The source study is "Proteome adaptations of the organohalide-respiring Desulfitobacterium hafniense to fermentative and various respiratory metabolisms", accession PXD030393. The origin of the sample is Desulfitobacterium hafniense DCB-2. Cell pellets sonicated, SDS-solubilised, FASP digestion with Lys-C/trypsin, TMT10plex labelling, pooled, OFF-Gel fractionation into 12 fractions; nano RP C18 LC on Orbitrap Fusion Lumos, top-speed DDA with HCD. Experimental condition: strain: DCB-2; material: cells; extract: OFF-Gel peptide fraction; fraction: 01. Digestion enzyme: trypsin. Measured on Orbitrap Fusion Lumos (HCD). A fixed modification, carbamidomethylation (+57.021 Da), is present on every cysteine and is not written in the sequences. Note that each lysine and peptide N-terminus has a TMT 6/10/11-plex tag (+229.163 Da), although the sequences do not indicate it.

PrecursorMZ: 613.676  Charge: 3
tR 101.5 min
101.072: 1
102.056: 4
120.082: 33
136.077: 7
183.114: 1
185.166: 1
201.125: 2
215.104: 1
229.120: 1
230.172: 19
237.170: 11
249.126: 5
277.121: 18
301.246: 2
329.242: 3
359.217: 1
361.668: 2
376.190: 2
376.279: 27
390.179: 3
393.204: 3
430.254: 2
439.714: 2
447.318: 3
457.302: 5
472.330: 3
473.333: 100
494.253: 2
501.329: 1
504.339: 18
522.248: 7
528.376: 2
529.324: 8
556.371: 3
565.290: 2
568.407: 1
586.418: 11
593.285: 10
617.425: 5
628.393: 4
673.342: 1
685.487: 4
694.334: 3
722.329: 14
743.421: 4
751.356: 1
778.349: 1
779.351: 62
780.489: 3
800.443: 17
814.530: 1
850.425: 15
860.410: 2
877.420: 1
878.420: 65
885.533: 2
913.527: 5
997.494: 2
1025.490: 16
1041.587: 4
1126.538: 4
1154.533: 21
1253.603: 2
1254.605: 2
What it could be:
1) M[Dioxidation]EAEGVFEVLPK | 0.90
Mods: dioxidation on M1; Molecular formula: C77[13C]8H137N15[15N]2O25S; Intensity explained: 80%; Backbone bonds with an ion: 11 of 11; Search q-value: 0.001; Source protein: Small ribosomal subunit protein uS2 (rpsB, B8FRG5); Protein positions: 120-131; Species: Desulfitobacterium hafniense; Observed mass: 1838.006 Da; Stretches of unproven order: none
Peaks accounted for:
imm(E) 102.06
imm(F) 120.08
internal EV-CO 201.13
internal EV 229.12
intact tag 230.17
y2++ 237.17
internal FE-CO 249.13
internal FE 277.12
internal VFE 376.19
y1 376.28
b1 393.20
y2 473.33
a2 494.25
b2 522.25
a3 565.29
y3-H2O 568.41
y3 586.42
b3 593.29
y4 685.49
a4 694.33
b4 722.33
a5 751.36
b5 779.35
y5 814.53
a6 850.43
b6-H2O 860.41
b6 878.42
a7 997.49
b7 1025.49
a8 1126.54
b8 1154.53
b9 1253.60
b9 isotope 1254.61